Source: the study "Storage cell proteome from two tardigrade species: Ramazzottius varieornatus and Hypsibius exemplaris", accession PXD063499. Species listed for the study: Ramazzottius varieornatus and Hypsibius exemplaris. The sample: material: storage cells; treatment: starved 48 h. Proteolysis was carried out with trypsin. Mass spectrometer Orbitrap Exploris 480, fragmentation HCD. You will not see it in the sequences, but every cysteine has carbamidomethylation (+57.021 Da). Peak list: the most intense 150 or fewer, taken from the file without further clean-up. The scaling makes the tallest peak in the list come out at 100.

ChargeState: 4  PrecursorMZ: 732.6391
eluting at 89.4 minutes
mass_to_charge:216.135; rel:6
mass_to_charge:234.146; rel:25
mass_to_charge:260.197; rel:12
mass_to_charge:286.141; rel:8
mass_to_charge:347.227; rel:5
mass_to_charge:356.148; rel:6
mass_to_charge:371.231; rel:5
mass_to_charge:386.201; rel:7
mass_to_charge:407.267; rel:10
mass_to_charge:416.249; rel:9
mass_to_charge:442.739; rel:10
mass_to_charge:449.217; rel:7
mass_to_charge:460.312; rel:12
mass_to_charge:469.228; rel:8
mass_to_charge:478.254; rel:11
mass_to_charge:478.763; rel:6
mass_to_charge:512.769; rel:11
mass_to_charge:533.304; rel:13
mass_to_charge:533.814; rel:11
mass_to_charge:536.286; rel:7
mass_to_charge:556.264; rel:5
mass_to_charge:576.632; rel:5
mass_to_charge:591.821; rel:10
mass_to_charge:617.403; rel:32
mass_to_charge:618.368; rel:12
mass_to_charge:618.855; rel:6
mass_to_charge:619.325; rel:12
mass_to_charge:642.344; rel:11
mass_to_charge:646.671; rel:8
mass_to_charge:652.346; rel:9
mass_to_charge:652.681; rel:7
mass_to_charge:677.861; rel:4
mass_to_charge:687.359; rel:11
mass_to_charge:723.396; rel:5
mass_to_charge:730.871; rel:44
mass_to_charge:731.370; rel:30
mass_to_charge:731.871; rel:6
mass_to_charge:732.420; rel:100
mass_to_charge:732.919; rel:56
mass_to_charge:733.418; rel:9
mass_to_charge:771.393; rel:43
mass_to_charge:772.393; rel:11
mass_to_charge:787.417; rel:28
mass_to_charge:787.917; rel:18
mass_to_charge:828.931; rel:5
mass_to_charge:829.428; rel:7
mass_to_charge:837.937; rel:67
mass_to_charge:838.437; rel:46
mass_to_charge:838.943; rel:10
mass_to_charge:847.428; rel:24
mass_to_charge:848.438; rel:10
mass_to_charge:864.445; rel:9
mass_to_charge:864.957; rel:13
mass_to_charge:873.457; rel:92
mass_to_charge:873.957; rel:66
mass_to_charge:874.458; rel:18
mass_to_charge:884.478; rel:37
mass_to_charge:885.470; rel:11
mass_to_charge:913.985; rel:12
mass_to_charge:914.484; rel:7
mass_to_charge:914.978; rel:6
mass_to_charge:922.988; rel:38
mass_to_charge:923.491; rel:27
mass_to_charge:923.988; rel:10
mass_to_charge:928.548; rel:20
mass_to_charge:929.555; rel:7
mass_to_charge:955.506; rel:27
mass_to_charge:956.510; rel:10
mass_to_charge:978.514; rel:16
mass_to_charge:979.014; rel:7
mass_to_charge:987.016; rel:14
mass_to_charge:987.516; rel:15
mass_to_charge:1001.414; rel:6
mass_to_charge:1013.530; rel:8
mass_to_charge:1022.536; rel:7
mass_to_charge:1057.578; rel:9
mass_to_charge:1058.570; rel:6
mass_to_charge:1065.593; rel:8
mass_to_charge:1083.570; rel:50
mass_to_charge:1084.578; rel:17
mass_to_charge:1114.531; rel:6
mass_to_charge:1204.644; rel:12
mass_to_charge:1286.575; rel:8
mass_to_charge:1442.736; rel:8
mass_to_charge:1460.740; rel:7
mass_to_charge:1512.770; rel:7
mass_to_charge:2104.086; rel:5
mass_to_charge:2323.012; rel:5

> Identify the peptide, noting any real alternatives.
KVTSPEEIAQVATISANGDREVGDLISK 99%

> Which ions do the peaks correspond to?
873.457 y17++, 837.937 y16++, 873.957 y17++ iso1, 1083.570 b10, 838.437 y16++ iso1, 730.871 y14++, 771.393 b7, 922.988 y18++, 884.478 b8, 731.370 y14++ iso1, 787.417 y15++, 955.506 b9, 923.491 y18++ iso1, 234.146 y2, 787.917 y15++ iso1, 874.458 y17++ iso2, 1084.578 b10 iso1, 978.514 y19-NH3++, 987.516 y19++ iso1, 987.016 y19++, 864.957 y17-NH3++, 460.312 y4, 913.985 y18-H2O++, 687.359 y13++, 772.393 b7 iso1, 478.254 b9++, 642.344 b6, 956.510 b9 iso1, 838.943 y16++ iso2, 591.821 b11++, 923.988 y18++ iso2, 442.739 b8++, 416.249 b4, 864.445 y17-H2O++, 1013.530 y20-H2O++, 469.228 int. PEEI, 1442.736 y14-H2O, 286.141 int. TSP, 1022.536 y20++, 914.484 y18-H2O++ iso1, 829.428 y16-NH3++, 979.014 y19-NH3++ iso1, 1460.740 y14, 386.201 b7++, 914.978 y18-H2O++ iso2, 216.135 y2-H2O, 731.871 y14++ iso2, 828.931 y16-H2O++, 347.227 y3, 677.861 b13++

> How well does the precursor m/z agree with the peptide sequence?
Theoretical m/z 732.6385; mass error +0.9 ppm.